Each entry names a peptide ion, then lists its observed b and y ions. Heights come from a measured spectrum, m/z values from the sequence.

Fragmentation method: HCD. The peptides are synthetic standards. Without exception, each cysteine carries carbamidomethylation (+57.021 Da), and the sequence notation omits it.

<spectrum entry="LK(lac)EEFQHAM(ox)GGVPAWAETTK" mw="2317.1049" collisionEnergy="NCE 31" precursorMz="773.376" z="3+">
<mz_values>147.11 248.16 275.15 314.21 349.21 368.19 424.21 443.25 452.23 478.25 492.74 528.26 549.29 601.78 719.36 735.37 736.35 792.38 800.38 806.40 873.92 903.46 984.48 985.46 1002.53 1002.96 1059.55 1116.57 1202.55 1263.60 1316.59 1334.64 1415.66 1471.70 1599.76</mz_values>
<intensity_values>0.322 0.122 0.016 1.000 0.157 0.016 0.024 0.080 0.265 0.207 0.131 0.036 0.225 0.077 0.019 0.112 0.357 0.026 0.058 0.036 0.073 0.611 0.029 0.041 0.044 0.323 0.169 0.179 0.012 0.096 0.094 0.026 0.038 0.044 0.036</intensity_values>
<ann>"y1+" "y2+" "y5++" "b2+" "y3+" "y6++" "b6++" "b3+" "y8++" "y4+" "b7++" "b8++" "y5+" "b9++" "b5+" "y6+" "y14++" "b14++" "y15++" "y7+" "y16++" "y8+" "b7+" "b17++" "y9+" "y18++" "y10+" "y11+" "b9+" "y12+" "b11+" "y13+" "b12+" "y14+" "y15+"</ann>
</spectrum>

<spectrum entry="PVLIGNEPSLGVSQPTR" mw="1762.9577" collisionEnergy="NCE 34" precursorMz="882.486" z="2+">
<mz_values>175.12 197.13 310.21 373.22 423.30 480.32 501.28 588.31 723.40 744.40 857.48 944.52 1041.57 1170.61 1284.65 1341.68 1454.76 1567.84</mz_values>
<intensity_values>0.138 0.803 0.631 0.146 0.072 0.029 0.031 0.118 0.071 0.162 0.065 0.055 1.000 0.147 0.154 0.665 0.291 0.110</intensity_values>
<ann>"y1+" "b2+" "b3+" "y3+" "b4+" "b5+" "y4+" "y5+" "b7+" "y7+" "y8+" "y9+" "y10+" "y11+" "y12+" "y13+" "y14+" "y15+"</ann>
</spectrum>

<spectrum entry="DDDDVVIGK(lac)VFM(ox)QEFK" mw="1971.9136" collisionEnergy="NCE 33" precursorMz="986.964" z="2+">
<mz_values>147.11 231.06 294.18 346.09 423.22 461.12 551.28 560.18 659.25 698.32 772.34 829.36 845.39 944.45 1029.47 1128.54 1144.57 1201.59 1314.68 1413.74 1512.81</mz_values>
<intensity_values>0.059 0.340 0.112 0.365 0.049 1.000 0.112 0.631 0.195 0.122 0.029 0.008 0.235 0.185 0.017 0.008 0.072 0.450 0.287 0.155 0.010</intensity_values>
<ann>"y1+" "b2+" "y2+" "b3+" "y3+" "b4+" "y4+" "b5+" "b6+" "y5+" "b7+" "b8+" "y6+" "y7+" "b9+" "b10+" "y8+" "y9+" "y10+" "y11+" "y12+"</ann>
</spectrum>

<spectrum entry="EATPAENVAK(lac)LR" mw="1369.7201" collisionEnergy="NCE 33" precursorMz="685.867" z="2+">
<mz_values>175.12 201.09 288.20 302.13 399.19 488.32 535.30 559.36 585.83 658.42 772.47 901.51 972.55 1069.60 1170.65</mz_values>
<intensity_values>0.245 0.224 0.176 0.053 0.014 0.118 0.557 0.417 0.110 0.158 0.387 0.509 0.410 1.000 0.044</intensity_values>
<ann>"y1+" "b2+" "y2+" "b3+" "b4+" "y3+" "y9++" "y4+" "y10++" "y5+" "y6+" "y7+" "y8+" "y9+" "y10+"</ann>
</spectrum>

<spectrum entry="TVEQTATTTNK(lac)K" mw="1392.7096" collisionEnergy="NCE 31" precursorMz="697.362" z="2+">
<mz_values>147.11 201.12 330.17 347.23 382.71 458.22 461.27 532.78 559.27 562.32 597.30 624.31 630.31 663.37 731.36 764.41 832.40 835.45 936.50 1064.56 1193.60 1247.61 1292.67</mz_values>
<intensity_values>0.985 1.000 0.327 0.259 0.010 0.137 0.175 0.043 0.103 0.333 0.047 0.026 0.033 0.599 0.026 0.583 0.017 0.599 0.811 0.235 0.380 0.003 0.005</intensity_values>
<ann>"y1+" "b2+" "b3+" "y2+" "y6++" "b4+" "y3+" "y9++" "b5+" "y4+" "y10++" "b11++" "b6+" "y5+" "b7+" "y6+" "b8+" "y7+" "y8+" "y9+" "y10+" "b11+" "y11+"</ann>
</spectrum>

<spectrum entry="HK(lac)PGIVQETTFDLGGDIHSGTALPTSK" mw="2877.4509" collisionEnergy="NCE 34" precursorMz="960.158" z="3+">
<mz_values>147.11 234.14 335.19 338.18 432.25 499.77 545.33 605.34 704.41 727.39 774.44 861.47 961.51 998.53 1111.61 1137.57 1271.15 1340.68 1425.70 1453.76 1568.79</mz_values>
<intensity_values>0.068 0.124 0.046 1.000 0.464 0.056 0.035 0.086 0.078 0.035 0.071 0.148 0.042 0.123 0.107 0.057 0.091 0.119 0.050 0.071 0.065</intensity_values>
<ann>"y1+" "y2+" "y3+" "b2+" "y4+" "y10++" "y5+" "b5+" "b6+" "y15++" "y8+" "y9+" "b8+" "y10+" "y11+" "y22++" "y25++" "y14+" "b12+" "y15+" "y16+"</ann>
</spectrum>

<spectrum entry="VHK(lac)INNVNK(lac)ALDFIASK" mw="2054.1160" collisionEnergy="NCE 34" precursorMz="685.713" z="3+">
<mz_values>147.11 234.14 237.13 305.18 332.69 389.71 418.27 437.25 439.25 550.33 565.33 596.33 664.38 680.36 778.42 793.45 864.48 877.49 991.53 1064.60 1178.64</mz_values>
<intensity_values>0.191 0.299 0.376 0.558 0.068 0.287 0.190 0.649 0.147 0.338 0.398 0.449 0.262 0.616 0.866 1.000 0.954 0.388 0.420 0.300 0.535</intensity_values>
<ann>"y1+" "y2+" "b2+" "y3+" "b5++" "b6++" "y4+" "b3+" "b7++" "b4+" "y5+" "b9++" "b5+" "y6+" "b6+" "y7+" "y8+" "b7+" "b8+" "y9+" "y10+"</ann>
</spectrum>

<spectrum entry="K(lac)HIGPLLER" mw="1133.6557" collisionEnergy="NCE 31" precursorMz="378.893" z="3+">
<mz_values>175.12 209.13 254.65 303.17 304.16 314.19 338.18 342.71 359.72 416.26 417.25 451.27 508.29 530.33 605.34 627.38 718.42 831.51</mz_values>
<intensity_values>0.385 0.642 0.047 0.093 0.371 0.044 0.194 0.020 0.019 0.004 1.000 0.061 0.668 0.265 0.060 0.053 0.139 0.005</intensity_values>
<ann>"y1+" "y3++" "b4++" "b5++" "y2+" "y5++" "b2+" "y6++" "b6++" "b7++" "y3+" "b3+" "b4+" "y4+" "b5+" "y5+" "b6+" "b7+"</ann>
</spectrum>